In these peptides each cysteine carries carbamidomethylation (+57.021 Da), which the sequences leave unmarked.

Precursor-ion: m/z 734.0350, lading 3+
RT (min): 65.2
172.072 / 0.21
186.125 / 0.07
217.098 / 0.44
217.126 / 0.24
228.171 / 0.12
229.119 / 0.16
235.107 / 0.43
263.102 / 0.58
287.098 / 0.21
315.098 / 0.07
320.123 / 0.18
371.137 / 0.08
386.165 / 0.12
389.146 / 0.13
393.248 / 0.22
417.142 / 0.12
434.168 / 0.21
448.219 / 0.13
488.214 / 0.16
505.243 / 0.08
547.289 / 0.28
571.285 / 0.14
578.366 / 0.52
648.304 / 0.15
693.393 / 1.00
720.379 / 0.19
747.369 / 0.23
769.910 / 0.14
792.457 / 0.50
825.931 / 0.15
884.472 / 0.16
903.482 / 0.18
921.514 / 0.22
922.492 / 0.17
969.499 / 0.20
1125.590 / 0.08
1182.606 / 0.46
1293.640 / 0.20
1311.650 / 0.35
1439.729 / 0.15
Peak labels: internal-GN 172.072 | internal-GK 186.125 | y2-H2O 228.171 | internal-VE 229.119 | a2 235.107 | b2 263.102 | internal-DGN 287.098 | b3 320.123 | internal-DGNV 386.165 | y3 393.248 | b4-NH3 417.142 | b4 434.168 | internal-N(deam)GKF 448.219 | y5 578.366 | y6 693.393 | y13²⁺ 720.379 | y14²⁺ 769.910 | y7 792.457 | y15-NH3²⁺ 825.931 | y8-H2O 903.482 | y8 921.514 | y18²⁺ 969.499 | y10 1125.590 | y11 1182.606 | y12-H2O 1293.640 | y12 1311.650 | y13 1439.729
Candidates:
1) FDGNVEVKEGGFEVN(deam)GKFVK, confident, 99%
Modifications: deamidation on N15; Chemical formula: C100H150N24O32; Intensity explained: 75%; Bond coverage: 13 of 19; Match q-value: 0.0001; Residues whose order the peaks leave open: F1-D2, V5-E6, G11-F12, G16-K17, F18-K20

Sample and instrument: The sample is from Streptococcus mutans serotype C. Experimental condition: material: cytoplasmic membrane; medium: Terleckyj defined medium; genotype: sfp deletion. The protease used was trypsin. Instrument = Q Exactive HF.